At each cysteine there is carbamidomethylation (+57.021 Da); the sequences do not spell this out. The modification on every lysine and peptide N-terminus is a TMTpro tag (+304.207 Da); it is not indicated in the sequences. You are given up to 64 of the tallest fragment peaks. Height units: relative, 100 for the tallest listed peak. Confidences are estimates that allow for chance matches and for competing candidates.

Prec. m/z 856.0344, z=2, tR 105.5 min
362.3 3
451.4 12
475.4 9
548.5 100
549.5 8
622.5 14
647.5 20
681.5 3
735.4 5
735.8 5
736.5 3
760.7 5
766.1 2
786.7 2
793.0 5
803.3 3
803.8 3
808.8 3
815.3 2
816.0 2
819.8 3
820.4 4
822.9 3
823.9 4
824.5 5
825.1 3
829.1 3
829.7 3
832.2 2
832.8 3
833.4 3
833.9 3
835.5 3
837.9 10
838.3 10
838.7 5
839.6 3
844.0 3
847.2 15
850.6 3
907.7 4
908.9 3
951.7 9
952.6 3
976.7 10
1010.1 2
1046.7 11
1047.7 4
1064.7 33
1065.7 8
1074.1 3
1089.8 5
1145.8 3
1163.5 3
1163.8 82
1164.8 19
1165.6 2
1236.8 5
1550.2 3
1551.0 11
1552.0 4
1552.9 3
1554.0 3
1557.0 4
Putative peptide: GIFLDTIVPK [99%]
Calculated monoisotopic mass: 1710.0577 Da
Mass error: -2.0 ppm
Explained intensity: 71%
Bonds covered: 9 of 9
From protein: Bone morphogenetic protein 1 (BMP1, P13497)
Position in protein: 280-289
Protein's organism: Homo sapiens
Measured neutral mass: 1710.054 Da
Explained peaks: y1 (451.4) | y2 (548.5) | y3 (647.5) | y4 (760.7) | y6 (976.7) | y7 (1089.8) | y8 (1236.8) | b1 (362.3) | b2 (475.4) | b3 (622.5) | b4 (735.4) | b5 (850.6) | b6 (951.7) | b7 (1064.7) | b8 (1163.8) | b7-H2O (1046.7) | b8-H2O (1145.8) | prec-H2O 2+ (847.2) | y2 isotope (549.5) | b6 isotope (952.6) | b7-H2O isotope (1047.7) | b7 isotope (1065.7) | b8 isotope (1164.8)

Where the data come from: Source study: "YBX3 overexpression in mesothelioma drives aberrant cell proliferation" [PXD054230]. The biological material was derived from Homo sapiens. OOPS (AGPC phase partition) interfaces and inputs solubilised in RapiGest, reduced, alkylated, trypsin digested, TMTpro labelled, high-pH reverse-phase fractionated; nano-LC C18 on Orbitrap Eclipse, DDA with TMT MS2/MS3. Sample details: material: cultured cells; extract: OOPS interface (RNA-bound proteins); mixed conditions: mesothelioma patient-derived cell lines 7T, 8T, 13T and healthy primary control cells. Protein digestion was performed with trypsin. Peptide fragmentation: CID. Low-resolution MS/MS; allow 0.5 m/z on fragment masses.